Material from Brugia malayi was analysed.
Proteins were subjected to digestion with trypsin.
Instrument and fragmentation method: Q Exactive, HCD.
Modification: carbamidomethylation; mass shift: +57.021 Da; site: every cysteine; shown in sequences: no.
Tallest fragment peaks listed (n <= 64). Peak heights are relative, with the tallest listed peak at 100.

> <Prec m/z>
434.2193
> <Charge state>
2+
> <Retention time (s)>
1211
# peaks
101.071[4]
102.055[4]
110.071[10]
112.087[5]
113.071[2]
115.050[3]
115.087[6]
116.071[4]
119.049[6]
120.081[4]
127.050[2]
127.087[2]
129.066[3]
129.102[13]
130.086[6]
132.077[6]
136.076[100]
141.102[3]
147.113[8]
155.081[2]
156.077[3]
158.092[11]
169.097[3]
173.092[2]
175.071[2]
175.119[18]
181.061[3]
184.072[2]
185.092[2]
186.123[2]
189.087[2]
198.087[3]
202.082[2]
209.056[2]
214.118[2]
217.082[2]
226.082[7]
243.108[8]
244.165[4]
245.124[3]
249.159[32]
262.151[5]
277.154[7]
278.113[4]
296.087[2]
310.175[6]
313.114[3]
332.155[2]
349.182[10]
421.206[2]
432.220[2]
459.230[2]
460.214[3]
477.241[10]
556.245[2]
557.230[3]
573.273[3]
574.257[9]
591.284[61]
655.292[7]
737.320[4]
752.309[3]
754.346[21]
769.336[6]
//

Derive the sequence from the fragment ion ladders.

The neutral mass is 866.424 Da for the 2+ precursor at m/z 434.2193.

y-ion ladder, read starting at the C-terminus, from H2O plus a proton (19.018):
y1 175.119: +156.101 = R
y2 262.151: +87.032 = S
y3 349.182: +87.031 = S
y4 477.241: +128.059 = Q
y5 591.284: +114.043 = N
y6 754.346: +163.062 = Y
Last y ion to whole peptide (MH+): 113.09 = L/I

Calculated mass 866.425 Da; matched peptide LYNQSSR. The ladders do not distinguish L from I.

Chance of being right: 99%
Ion assignments:
  136.076 imm Y
  591.284 y5
  249.159 a2
  754.346 y6
  175.119 y1
  158.092 y1-NH3
  349.182 y3
  477.241 y4
  574.257 y5-NH3
  243.108 internal NQ
  277.154 b2
  262.151 y2
  112.087 imm R-NH3
  278.113 internal YN
  737.320 y6-NH3
  101.071 imm Q
  245.124 y2-NH3
  460.214 y4-NH3
  573.273 y5-H2O
  332.155 y3-NH3
  459.230 y4-H2O
  175.071 internal SS